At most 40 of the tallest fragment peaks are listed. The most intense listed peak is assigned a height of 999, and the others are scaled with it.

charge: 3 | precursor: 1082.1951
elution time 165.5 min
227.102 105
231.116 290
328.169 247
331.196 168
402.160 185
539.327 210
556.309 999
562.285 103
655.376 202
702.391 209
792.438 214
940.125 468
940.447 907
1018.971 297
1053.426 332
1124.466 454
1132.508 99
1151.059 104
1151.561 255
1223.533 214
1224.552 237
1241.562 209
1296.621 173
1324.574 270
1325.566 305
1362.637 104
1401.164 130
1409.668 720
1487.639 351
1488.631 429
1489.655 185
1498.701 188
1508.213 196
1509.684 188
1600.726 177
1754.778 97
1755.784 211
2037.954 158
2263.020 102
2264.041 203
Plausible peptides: {"MVPVPEGAYGNFFEEHC(cam)YVILHVPQSPK": "strong"}
PTMs: carbamidomethylation on C17 | Formula: C150H218N36O41S2 | Monoisotopic mass: 3243.5522 Da | Error: +3.5 ppm | Explained intensity: 33% | Organism: Homo sapiens | Residues whose order the peaks leave open: M1-V2, V4-E6, G7-Y9, G10-F13, E14-L21, P24-Q25, S26-K28
Interpreted peaks: 231.116 is b2, 328.169 is b3, 331.196 is y3, 556.309 is y5, 655.376 is y6, 792.438 is y7, 1151.059 is y19^2, 1151.561 is y19^2 M+1, 1296.621 is y22^2, 1401.164 is y24-NH3^2, 1409.668 is b13
Probably mixed in: VFSDIIYTVASC(cam)TENEASR (2+, m/z 1081.51): 562.285 is b5, 1053.426 is y9, 1124.466 is y10, 1223.533 is y11, 1324.574 is y12, 1487.639 is y13, 1600.726 is y14

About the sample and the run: Sample from Homo sapiens. The sample: strain: LoVo. Cleaved with trypsin. Precursors were fragmented using HCD.